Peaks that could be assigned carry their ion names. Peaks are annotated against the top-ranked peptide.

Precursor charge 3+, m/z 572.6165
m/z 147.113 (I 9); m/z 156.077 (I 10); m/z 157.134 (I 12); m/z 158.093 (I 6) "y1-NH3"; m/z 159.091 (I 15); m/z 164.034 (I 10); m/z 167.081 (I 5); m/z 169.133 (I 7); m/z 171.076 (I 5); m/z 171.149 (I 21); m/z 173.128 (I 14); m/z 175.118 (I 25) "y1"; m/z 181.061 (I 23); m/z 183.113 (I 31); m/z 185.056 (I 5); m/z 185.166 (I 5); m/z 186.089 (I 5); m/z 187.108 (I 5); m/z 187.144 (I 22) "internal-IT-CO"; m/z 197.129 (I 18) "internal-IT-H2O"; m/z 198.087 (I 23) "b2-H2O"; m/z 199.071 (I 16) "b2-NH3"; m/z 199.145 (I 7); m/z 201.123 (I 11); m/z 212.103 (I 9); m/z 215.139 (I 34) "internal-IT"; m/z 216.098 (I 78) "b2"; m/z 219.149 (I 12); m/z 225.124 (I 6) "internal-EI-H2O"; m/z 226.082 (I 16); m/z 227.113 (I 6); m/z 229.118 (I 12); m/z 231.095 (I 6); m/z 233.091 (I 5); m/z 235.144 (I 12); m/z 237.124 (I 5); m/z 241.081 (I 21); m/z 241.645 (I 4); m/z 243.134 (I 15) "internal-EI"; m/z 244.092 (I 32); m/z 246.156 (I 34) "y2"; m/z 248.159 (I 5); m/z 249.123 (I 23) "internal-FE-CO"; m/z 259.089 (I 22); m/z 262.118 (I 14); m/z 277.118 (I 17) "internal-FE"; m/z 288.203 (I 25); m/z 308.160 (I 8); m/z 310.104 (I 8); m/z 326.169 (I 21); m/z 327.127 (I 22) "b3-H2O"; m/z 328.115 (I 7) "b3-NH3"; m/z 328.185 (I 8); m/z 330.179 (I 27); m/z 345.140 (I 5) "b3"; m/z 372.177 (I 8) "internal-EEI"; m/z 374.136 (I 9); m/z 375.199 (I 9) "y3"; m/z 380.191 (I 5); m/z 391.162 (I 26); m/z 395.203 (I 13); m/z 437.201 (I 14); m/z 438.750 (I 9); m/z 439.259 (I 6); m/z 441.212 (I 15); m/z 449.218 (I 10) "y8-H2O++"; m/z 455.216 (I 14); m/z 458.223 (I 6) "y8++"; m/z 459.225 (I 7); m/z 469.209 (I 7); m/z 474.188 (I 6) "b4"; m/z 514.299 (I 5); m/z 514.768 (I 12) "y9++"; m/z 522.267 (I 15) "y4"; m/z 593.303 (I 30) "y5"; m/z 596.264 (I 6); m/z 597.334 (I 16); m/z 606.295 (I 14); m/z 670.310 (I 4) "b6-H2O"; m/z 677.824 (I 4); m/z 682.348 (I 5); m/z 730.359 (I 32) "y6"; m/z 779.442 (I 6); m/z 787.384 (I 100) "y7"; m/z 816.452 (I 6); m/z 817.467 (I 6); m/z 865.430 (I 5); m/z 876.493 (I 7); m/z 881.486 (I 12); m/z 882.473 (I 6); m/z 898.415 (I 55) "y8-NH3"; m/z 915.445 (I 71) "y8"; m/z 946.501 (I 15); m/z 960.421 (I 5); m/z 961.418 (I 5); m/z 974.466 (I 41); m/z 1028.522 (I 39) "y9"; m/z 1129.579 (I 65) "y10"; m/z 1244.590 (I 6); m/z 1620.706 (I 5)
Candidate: SQEEITLQGHAFEAR - very high
Modifications: none
Formula: C73H114N22O26
Monoisotopic mass: 1714.8275 Da
Precursor mass error: +0.1 ppm
Explained intensity: 51%
Bond coverage: 13 of 14
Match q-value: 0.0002
Protein match: Methylcrotonoyl-CoA carboxylase subunit alpha, mitochondrial (MCCC1, Q96RQ3)
Protein positions: 371-385
Species: Homo sapiens
Cleavage: one end was not made by the enzyme
Order not fixed by the main ion series: S1-Q2

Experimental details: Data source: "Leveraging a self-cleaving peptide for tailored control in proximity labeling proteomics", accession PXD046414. The material is from Homo sapiens. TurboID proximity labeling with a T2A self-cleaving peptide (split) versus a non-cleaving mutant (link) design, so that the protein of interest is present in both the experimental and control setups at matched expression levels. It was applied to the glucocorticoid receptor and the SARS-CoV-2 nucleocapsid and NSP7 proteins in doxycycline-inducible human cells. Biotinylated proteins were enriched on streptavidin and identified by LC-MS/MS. Conditions of this sample: material: cells; extract: streptavidin pull-down of biotinylated proteins. Proteins were subjected to digestion with trypsin. Spectra from Q Exactive HF. Fragments with a clear isotope pattern were recalculated as singly charged ions.